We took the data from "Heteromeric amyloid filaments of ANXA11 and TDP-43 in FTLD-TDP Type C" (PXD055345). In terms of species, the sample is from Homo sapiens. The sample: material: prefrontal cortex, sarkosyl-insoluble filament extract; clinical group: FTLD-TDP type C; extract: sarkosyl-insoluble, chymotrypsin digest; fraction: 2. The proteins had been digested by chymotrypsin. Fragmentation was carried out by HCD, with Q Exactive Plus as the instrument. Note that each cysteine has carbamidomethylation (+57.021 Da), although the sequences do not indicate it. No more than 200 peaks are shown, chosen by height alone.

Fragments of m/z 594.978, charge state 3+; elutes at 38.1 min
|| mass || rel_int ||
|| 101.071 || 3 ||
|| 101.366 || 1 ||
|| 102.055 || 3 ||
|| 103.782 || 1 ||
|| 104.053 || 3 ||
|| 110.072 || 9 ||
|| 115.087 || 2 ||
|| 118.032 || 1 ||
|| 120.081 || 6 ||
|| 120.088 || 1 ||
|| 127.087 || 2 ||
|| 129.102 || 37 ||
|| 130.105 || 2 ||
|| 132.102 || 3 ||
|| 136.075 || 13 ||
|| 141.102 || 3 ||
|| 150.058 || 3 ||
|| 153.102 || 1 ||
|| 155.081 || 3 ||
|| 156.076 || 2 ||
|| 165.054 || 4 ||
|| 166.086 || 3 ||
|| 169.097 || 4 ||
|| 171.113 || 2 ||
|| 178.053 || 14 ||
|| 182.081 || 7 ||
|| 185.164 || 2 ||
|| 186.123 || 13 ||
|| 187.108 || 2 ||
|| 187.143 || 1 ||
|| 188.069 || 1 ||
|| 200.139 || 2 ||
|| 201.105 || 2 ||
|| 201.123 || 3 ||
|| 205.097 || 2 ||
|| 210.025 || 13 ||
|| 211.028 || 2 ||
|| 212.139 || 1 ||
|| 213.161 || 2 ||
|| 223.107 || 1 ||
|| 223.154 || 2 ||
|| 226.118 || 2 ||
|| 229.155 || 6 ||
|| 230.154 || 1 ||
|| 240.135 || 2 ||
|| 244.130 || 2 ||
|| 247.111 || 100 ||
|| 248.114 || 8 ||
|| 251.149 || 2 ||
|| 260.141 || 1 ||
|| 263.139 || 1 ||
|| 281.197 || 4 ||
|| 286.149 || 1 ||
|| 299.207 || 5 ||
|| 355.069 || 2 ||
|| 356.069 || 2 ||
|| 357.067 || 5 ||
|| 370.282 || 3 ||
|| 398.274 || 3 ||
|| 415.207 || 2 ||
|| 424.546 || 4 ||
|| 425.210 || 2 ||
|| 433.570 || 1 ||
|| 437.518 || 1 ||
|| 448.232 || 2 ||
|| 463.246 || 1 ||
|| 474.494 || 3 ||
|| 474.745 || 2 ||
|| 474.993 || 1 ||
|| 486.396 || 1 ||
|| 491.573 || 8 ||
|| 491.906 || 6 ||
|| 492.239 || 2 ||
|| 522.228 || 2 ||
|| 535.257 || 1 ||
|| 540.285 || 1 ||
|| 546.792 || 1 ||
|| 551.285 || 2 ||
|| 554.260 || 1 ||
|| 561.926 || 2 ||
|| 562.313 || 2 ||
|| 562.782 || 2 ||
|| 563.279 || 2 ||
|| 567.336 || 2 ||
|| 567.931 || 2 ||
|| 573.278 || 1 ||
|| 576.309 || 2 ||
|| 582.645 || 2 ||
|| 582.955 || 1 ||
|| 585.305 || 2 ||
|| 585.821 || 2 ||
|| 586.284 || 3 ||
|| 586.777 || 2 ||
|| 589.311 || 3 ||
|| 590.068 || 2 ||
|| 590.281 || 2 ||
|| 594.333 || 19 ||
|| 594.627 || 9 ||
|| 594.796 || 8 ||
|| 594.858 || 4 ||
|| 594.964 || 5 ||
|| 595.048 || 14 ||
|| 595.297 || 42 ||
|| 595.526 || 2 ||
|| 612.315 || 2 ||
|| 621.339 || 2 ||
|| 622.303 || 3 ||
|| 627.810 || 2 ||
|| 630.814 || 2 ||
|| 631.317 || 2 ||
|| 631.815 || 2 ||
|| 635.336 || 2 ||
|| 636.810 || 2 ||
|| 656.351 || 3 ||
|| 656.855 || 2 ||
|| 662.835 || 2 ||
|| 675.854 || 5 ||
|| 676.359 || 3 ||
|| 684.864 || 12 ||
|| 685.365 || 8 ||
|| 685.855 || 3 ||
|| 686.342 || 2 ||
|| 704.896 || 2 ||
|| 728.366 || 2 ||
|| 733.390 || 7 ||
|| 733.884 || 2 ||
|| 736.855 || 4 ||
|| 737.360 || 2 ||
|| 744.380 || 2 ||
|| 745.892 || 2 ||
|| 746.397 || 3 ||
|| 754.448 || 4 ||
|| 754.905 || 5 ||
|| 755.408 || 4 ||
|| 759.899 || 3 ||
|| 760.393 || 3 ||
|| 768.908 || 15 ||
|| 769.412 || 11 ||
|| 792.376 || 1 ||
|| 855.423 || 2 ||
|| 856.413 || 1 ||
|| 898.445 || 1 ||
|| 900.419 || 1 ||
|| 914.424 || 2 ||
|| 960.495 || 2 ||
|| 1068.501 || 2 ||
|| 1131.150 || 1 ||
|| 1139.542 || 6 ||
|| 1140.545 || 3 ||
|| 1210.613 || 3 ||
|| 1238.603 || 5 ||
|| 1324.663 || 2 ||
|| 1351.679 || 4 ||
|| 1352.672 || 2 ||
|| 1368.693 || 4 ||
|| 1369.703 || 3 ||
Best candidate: GKIVAERPGTNSTGPAPM
Match probability: 99%
PTMs: none; Calculated monoisotopic mass: 1781.9094 Da; Cleavages seen: 10 of 17; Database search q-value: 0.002; Source protein: Transcription intermediary factor 1-beta (TRIM28, Q13263); Protein positions: 406-423; Taxon: Homo sapiens; Order not fixed by the main ion series: G1-K2, A5-R7, P8-N11, S12-T13
Annotated peaks: 102.055 (Imm-E), 104.053 (Imm-M), 127.087 (int(PG-CO)), 141.102 (b3-H2O^2), 150.058 (y1), 155.081 (int(PG)), 169.097 (b2-NH3), 171.113 (int(VA)), 185.164 (int(IV-CO)), 186.123 (b2), 213.161 (int(IV)), 226.118 (int(GPA)), 247.111 (y2), 248.114 (y2+i), 281.197 (b3-H2O), 286.149 (int(ER)), 299.207 (b3), 370.282 (a4), 398.274 (b4), 562.313 (b11^2), 656.351 (b13^2), 656.855 (b13^2+i), 675.854 (b14-H2O^2), 676.359 (b14-H2O^2+i), 684.864 (b14^2), 685.365 (b14^2+i), 733.390 (b15^2), 754.448 (b7), 759.899 (b16-H2O^2), 768.908 (b16^2), 769.412 (b16^2+i)